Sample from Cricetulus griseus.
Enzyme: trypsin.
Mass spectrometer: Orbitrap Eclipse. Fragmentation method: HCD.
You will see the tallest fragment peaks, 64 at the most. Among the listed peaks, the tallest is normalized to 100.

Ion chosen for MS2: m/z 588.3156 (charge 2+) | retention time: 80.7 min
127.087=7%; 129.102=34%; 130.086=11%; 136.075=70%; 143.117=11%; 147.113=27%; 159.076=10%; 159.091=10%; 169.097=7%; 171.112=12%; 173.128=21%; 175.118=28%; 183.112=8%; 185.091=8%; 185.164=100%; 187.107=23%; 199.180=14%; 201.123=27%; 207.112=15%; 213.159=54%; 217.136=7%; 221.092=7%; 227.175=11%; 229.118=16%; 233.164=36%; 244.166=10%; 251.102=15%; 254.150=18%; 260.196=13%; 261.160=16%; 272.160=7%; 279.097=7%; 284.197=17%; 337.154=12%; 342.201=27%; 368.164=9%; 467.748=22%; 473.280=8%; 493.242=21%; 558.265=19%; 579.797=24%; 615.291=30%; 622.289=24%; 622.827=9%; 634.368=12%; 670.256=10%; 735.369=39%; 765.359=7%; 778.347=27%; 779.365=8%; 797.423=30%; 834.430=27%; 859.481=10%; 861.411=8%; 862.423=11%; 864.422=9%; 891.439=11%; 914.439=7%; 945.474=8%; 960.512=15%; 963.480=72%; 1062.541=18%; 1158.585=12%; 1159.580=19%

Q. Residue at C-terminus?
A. Lysine, K.

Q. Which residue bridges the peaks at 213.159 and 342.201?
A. Gap of 129.042 observed, consistent with residue mass 129.043 for glutamate (E).

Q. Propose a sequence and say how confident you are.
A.
1. LVEVLEGVCSK (prob. 0.99)

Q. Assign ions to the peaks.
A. 129.102 is y1-H2O, 130.086 is y1-NH3, 147.113 is y1, 185.164 is a2, 213.159 is b2, 337.154 is y3, 342.201 is b3, 493.242 is y5, 622.289 is y6, 735.369 is y7, 834.430 is y8, 945.474 is y9-H2O, 963.480 is y9, 1062.541 is y10

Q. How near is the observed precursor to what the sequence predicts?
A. The error is -8.6 ppm relative to the theoretical m/z of 588.3207.